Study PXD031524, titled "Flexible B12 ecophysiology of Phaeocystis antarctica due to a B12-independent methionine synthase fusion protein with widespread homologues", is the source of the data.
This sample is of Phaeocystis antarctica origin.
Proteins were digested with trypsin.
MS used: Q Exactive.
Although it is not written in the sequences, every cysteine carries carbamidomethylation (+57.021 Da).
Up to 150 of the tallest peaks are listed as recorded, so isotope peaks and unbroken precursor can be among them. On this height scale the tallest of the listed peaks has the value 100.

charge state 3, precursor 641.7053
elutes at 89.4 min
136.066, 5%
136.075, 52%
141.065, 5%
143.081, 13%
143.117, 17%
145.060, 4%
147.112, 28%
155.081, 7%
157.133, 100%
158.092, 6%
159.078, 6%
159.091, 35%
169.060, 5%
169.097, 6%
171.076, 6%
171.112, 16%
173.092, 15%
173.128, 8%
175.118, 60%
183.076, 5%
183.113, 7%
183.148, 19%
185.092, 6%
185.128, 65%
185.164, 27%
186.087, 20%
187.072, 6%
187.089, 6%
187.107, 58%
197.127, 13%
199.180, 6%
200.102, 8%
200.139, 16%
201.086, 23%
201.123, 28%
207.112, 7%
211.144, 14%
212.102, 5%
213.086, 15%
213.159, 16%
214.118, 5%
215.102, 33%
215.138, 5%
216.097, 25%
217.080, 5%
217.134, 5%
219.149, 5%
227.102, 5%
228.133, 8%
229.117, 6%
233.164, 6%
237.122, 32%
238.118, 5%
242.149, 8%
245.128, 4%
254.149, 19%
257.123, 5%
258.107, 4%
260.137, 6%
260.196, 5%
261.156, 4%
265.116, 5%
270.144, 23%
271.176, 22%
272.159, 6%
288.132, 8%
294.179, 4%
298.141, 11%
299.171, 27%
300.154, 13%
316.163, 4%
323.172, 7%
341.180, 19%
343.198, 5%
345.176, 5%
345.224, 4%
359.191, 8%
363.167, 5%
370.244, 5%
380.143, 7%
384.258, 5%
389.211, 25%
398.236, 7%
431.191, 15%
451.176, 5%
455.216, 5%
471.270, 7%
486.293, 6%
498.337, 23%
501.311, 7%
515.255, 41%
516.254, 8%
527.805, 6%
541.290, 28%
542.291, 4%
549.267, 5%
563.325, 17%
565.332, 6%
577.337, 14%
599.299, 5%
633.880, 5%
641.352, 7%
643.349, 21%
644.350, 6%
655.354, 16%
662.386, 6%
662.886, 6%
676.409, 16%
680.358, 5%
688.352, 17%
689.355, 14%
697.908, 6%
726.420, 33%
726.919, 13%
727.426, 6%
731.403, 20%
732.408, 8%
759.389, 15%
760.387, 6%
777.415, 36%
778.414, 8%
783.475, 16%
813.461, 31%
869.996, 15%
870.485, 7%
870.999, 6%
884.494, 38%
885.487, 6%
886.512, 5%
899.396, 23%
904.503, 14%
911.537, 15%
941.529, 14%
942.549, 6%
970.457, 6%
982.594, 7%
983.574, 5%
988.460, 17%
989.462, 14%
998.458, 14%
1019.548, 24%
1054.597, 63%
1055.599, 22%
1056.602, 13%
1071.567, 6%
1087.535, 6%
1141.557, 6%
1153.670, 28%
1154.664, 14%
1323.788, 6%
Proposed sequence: AISSLGAGLVGLAGLKPQDR (prob. 99%)
Modifications: none
Chemical formula: C84H147N25O26
Precursor error: -0.4 ppm
Explained intensity: 36%
Cleavages seen: 14 of 19
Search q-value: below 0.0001
Residues the ladder does not order: A1-I2, G11-L12, G14-L15, P17-D19
Fragment annotation: 157.133 -> a2 | 158.092 -> y1-NH3 | 175.118 -> y1 | 185.128 -> b2 | 186.087 -> int GAG | 187.089 -> int GAG 13C | 242.149 -> int LGA | 254.149 -> b3-H2O | 272.159 -> b3 | 299.171 -> int LGAG | 341.180 -> b4-H2O | 345.176 -> int SSLG | 359.191 -> b4 | 370.244 -> int AGLK | 515.255 -> y4 | 516.254 -> y4 13C | 527.805 -> y10(2+) | 577.337 -> y11(2+) | 633.880 -> y12(2+) | 643.349 -> y5 | 644.350 -> y5 13C | 662.386 -> y13(2+) | 662.886 -> y13(2+) 13C | 697.908 -> y14(2+) | 726.420 -> y15(2+) | 726.919 -> y15(2+) 13C | 727.426 -> y15(2+) 13C2 | 813.461 -> y7 | 869.996 -> y18(2+) | 884.494 -> y8 | 1054.597 -> y10 | 1055.599 -> y10 13C | 1056.602 -> y10 13C2 | 1153.670 -> y11 | 1154.664 -> y11 13C | 1323.788 -> y13